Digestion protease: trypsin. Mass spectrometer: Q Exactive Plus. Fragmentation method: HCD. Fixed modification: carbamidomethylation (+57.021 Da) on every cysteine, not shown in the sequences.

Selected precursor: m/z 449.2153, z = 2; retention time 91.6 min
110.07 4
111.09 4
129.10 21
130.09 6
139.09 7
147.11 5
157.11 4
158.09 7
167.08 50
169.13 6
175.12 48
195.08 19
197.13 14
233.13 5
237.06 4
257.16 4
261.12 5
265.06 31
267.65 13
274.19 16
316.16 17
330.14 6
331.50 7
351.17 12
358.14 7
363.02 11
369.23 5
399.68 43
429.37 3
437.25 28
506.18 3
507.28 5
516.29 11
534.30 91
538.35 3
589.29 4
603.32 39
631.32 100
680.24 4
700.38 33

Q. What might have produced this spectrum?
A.
#1 VPS[Phospho]PYVR | 99%

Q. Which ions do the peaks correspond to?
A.
m/z 175.12: y1
m/z 274.19: y2
m/z 437.25: y3
m/z 534.30: y4
m/z 267.65: y4(2+)
m/z 399.68: y6(2+)
m/z 197.13: b2
m/z 157.11: y1-H2O
m/z 158.09: y1-NH3
m/z 257.16: y2-NH3
m/z 516.29: y4-H2O
m/z 603.32: y5-H3PO4
m/z 700.38: y6-H3PO4
m/z 169.13: a2
m/z 233.13: PY-CO internal
m/z 237.06: PS[Phospho]-CO internal
m/z 261.12: PY internal
m/z 265.06: PS[Phospho] internal

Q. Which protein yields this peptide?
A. Autism susceptibility gene 2 protein (AUTS2, Q8WXX7), residues 939 to 945.

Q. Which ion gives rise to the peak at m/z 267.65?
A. Ion y4(2+) is the peak at m/z 267.65: the last 4 residues (PYVR), charge 2+.

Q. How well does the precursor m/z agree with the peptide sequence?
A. The calculated m/z equals 449.2151; accordingly, the error equals +0.4 ppm.

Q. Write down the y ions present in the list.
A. y1, y2, y3, y4 and y6.